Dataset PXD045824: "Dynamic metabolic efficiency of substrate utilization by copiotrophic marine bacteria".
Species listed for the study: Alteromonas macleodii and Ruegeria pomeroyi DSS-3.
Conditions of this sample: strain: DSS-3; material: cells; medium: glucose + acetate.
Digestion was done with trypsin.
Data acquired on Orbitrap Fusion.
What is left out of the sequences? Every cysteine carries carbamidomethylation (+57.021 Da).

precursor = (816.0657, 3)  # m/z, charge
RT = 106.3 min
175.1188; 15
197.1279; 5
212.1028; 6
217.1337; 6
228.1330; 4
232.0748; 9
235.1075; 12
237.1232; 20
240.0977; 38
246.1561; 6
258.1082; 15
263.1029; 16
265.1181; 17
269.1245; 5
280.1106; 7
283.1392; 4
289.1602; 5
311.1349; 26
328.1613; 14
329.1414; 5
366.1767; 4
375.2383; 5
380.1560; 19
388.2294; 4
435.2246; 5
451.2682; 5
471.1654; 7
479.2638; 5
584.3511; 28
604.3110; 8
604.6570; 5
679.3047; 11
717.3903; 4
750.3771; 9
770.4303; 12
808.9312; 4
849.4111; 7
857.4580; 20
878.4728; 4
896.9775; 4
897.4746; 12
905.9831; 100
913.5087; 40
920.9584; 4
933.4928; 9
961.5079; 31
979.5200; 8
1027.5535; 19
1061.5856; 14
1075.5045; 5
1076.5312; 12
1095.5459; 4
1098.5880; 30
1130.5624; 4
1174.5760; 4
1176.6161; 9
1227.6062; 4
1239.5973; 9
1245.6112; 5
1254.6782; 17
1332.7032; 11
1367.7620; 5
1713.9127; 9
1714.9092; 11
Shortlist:
#1 EQACFPPGNLGVDKYWPVVNR, probability 90%
Modified residues: only the fixed ones; Elemental formula: C111H164N30O31S; Calculated monoisotopic mass: 2445.1899 Da; Precursor mass error: -6.0 ppm; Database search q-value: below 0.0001; Protein match: Glycine dehydrogenase (decarboxylating) (gcvP, Q5LLG8); Protein's organism: Ruegeria pomeroyi; Observed mass: 2445.175 Da; Stretches of unproven order: E1-Q2, G8-L10, G11-V12, P17-V18
Assignments:
175.1188; 15 = y1
197.1279; 5 = int. PV
212.1028; 6 = unknown
217.1337; 6 = unknown
228.1330; 4 = int. NL
232.0748; 9 = int. AC
235.1075; 12 = unknown
237.1232; 20 = unknown
240.0977; 38 = b2-H2O
246.1561; 6 = unknown
258.1082; 15 = b2
263.1029; 16 = unknown
265.1181; 17 = unknown
269.1245; 5 = int. PGN
280.1106; 7 = unknown
283.1392; 4 = unknown
289.1602; 5 = y2
311.1349; 26 = b3-H2O
328.1613; 14 = unknown
329.1414; 5 = b3
366.1767; 4 = int. PPGN
375.2383; 5 = unknown
380.1560; 19 = unknown
388.2294; 4 = y3
435.2246; 5 = unknown
451.2682; 5 = unknown
471.1654; 7 = b4-H2O
479.2638; 5 = int. PPGNL
584.3511; 28 = y5
604.3110; 8 = unknown
604.6570; 5 = unknown
679.3047; 11 = unknown
717.3903; 4 = unknown
750.3771; 9 = unknown
770.4303; 12 = y6
808.9312; 4 = y14^2
849.4111; 7 = unknown
857.4580; 20 = y15^2
878.4728; 4 = unknown
896.9775; 4 = y16-H2O^2
897.4746; 12 = y16-NH3^2
905.9831; 100 = y16^2
913.5087; 40 = unknown
920.9584; 4 = unknown
933.4928; 9 = y7
961.5079; 31 = unknown
979.5200; 8 = y17^2
1027.5535; 19 = unknown
1061.5856; 14 = y8
1075.5045; 5 = unknown
1076.5312; 12 = unknown
1095.5459; 4 = unknown
1098.5880; 30 = unknown
1130.5624; 4 = unknown
1174.5760; 4 = unknown
1176.6161; 9 = y9
1227.6062; 4 = unknown
1239.5973; 9 = unknown
1245.6112; 5 = unknown
1254.6782; 17 = unknown
1332.7032; 11 = y11
1367.7620; 5 = unknown
1713.9127; 9 = y15
1714.9092; 11 = y15 13C